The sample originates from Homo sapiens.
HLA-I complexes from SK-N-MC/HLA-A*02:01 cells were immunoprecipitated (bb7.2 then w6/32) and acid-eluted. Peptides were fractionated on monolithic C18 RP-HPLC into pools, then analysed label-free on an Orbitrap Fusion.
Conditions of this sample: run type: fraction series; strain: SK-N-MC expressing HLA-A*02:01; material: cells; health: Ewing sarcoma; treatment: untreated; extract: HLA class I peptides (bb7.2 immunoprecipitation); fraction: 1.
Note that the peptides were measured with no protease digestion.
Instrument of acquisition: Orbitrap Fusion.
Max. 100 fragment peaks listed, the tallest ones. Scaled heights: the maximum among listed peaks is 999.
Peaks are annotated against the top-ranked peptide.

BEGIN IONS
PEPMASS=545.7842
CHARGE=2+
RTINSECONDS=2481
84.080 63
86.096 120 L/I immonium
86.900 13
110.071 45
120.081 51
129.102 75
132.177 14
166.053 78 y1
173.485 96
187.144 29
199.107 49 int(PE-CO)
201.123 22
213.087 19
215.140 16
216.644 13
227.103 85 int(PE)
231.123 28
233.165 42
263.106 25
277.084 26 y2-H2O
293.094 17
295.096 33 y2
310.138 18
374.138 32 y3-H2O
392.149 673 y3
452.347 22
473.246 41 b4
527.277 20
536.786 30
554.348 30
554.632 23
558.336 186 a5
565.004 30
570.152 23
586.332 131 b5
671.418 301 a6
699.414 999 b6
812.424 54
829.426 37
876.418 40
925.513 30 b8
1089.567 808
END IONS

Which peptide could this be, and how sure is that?
RTSQLIPEM[+15.9949]
ID confidence: confident, 99%
Close rivals: none

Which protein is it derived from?
DNA replication licensing factor MCM4 (MCM4, P33991), residues 291 to 299.

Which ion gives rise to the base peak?
The peak at m/z 699.414 belongs to b6, i.e. the first 6 residues (RTSQLI), charge 1+.